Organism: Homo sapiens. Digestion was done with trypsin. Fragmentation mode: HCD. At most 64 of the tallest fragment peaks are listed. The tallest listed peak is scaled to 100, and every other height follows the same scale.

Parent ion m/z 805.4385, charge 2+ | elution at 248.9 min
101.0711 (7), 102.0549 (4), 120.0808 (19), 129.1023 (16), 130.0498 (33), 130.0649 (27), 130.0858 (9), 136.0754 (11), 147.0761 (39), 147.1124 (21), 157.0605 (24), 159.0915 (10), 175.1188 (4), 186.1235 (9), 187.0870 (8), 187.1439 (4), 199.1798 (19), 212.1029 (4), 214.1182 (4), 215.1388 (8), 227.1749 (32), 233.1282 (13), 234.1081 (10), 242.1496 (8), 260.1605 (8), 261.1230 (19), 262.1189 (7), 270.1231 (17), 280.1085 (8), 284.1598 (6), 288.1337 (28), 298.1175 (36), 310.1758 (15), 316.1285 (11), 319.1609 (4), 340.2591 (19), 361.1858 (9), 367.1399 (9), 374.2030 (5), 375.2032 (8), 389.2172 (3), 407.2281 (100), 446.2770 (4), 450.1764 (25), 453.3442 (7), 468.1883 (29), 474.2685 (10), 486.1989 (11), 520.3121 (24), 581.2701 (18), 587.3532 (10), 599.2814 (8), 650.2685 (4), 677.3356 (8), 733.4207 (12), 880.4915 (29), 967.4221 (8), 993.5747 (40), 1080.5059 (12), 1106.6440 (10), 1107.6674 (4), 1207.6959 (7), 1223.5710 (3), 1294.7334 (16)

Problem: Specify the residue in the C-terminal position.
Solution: Lysine (K).

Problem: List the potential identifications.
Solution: EWSTILFNVLPYK
Certainty: 0.99

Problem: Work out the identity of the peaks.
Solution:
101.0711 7 none
102.0549 4 a1+
120.0808 19 Imm-F
129.1023 16 y1-H2O+
130.0498 33 none
130.0649 27 none
130.0858 9 y1-NH3+
136.0754 11 Imm-Y
147.0761 39 none
147.1124 21 y1+
157.0605 24 none
159.0915 10 Imm-W
175.1188 4 none
186.1235 9 int(NV-CO)
187.0870 8 none
187.1439 4 int(TI-CO)
199.1798 19 int(IL-CO)
212.1029 4 none
214.1182 4 int(NV)
215.1388 8 int(TI)
227.1749 32 int(IL)
233.1282 13 int(PY-CO)
234.1081 10 none
242.1496 8 none
260.1605 8 none
261.1230 19 int(PY)
262.1189 7 int(FN)
270.1231 17 none
280.1085 8 none
284.1598 6 none
288.1337 28 a2+
298.1175 36 b2-H2O+
310.1758 15 y2+
316.1285 11 b2+
319.1609 4 none
340.2591 19 none
361.1858 9 int(FNV)
367.1399 9 none
374.2030 5 none
375.2032 8 int(LFN)
389.2172 3 y3-H2O+
407.2281 100 y3+
446.2770 4 none
450.1764 25 none
453.3442 7 none
468.1883 29 none
474.2685 10 int(LFNV)
486.1989 11 b4-H2O+
520.3121 24 y4+
581.2701 18 none
587.3532 10 none
599.2814 8 b5-H2O+
650.2685 4 none
677.3356 8 none
733.4207 12 y6+
880.4915 29 y7+
967.4221 8 none
993.5747 40 y8+
1080.5059 12 none
1106.6440 10 none
1107.6674 4 none
1207.6959 7 y10+
1223.5710 3 none
1294.7334 16 y11+